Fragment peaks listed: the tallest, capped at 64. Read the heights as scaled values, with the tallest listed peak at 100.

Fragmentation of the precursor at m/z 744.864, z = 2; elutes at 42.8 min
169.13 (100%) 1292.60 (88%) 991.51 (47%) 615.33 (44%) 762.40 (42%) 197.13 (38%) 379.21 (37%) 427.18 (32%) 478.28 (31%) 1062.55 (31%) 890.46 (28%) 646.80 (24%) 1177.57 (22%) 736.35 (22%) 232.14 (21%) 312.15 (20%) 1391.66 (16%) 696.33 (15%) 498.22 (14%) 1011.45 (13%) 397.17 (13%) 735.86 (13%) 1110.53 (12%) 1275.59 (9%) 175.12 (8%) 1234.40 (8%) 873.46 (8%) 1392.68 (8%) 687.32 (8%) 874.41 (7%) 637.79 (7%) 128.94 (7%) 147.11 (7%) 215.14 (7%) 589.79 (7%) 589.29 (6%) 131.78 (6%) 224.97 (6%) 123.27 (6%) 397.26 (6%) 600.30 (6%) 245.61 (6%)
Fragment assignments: {"175.12": "y1 +R", "232.14": "y2 +G", "379.21": "y3 +F", "478.28": "y4 +V", "615.33": "y5 +H", "762.40": "y6 +F", "890.46": "y7 +Q", "991.51": "y8 +T", "1062.55": "y9 +A", "1177.57": "y10 +D", "589.29": "y10(2+)", "1292.60": "y11 +D", "646.80": "y11(2+)", "1391.66": "y12 +V", "696.33": "y12(2+)", "197.13": "b2 +PV", "312.15": "b3 +D", "427.18": "b4 +D", "498.22": "b5 +A", "1011.45": "b9", "1110.53": "b10 +V", "637.79": "y11-H2O(2+)", "687.32": "y12-H2O(2+)", "169.13": "a2", "735.86": "precursor-H2O(2+)", "736.35": "precursor-NH3(2+)", "589.79": "y10(2+)+i"}
What it could be:
1) PVDDATQFHVFGR | very strong
Modified residues: none
Elemental formula: C67H97N19O20
Calculated mass: 1487.7157 Da
Backbone bonds with an ion: 12 of 12
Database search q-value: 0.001
Observed mass: 1487.713 Da
Peptide ends: one end was not made by the enzyme
Residues the ladder does not order: none

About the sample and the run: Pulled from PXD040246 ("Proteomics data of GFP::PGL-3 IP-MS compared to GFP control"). The sample was obtained from Caenorhabditis elegans. The sample: material: embryos; treatment: heat stress (26 °C); extract: GFP-Trap immunoprecipitation. The digest was prepared with trypsin. Peptides were fragmented with HCD and the spectra were recorded on Orbitrap Exploris 480.